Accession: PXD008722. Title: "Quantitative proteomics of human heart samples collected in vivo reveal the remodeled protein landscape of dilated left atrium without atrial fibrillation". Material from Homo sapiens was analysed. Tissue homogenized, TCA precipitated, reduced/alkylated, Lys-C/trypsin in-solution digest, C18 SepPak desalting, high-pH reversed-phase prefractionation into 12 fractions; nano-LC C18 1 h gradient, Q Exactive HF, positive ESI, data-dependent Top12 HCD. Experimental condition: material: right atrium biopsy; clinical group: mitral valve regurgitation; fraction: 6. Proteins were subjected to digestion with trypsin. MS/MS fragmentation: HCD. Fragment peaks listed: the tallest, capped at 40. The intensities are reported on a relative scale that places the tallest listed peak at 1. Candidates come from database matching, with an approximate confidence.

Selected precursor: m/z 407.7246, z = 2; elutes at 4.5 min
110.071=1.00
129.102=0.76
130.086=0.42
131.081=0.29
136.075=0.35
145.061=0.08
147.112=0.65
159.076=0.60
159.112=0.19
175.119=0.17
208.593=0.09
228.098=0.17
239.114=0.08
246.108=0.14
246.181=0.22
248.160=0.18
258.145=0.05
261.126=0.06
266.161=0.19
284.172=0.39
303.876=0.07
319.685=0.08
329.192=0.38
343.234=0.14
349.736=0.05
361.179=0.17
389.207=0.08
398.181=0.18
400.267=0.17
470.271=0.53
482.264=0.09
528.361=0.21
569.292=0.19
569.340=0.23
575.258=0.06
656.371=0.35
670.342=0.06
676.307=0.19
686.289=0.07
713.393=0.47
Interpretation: TGSVSVHK (prob. 99%)
Chemical formula: C34H59N11O12
Calculated mass: 813.4345 Da
Error: +0.2 ppm
Source protein: Serine/threonine-protein phosphatase 2A regulatory subunit B'' subunit beta (PPP2R3B, Q9Y5P8)
Protein's organism: Homo sapiens
Neutral mass: 813.435 Da
Stretches of unproven order: S5-V6
Matched peaks:
147.112: y1
284.172: y2
470.271: y4
569.340: y5
656.371: y6
713.393: y7
159.076: b2
246.108: b3
129.102: y1-H2O
130.086: y1-NH3
266.161: y2-H2O
319.685: y6-H2O²⁺
228.098: b3-H2O
131.081: a2
145.061: internal GS
110.071: H immonium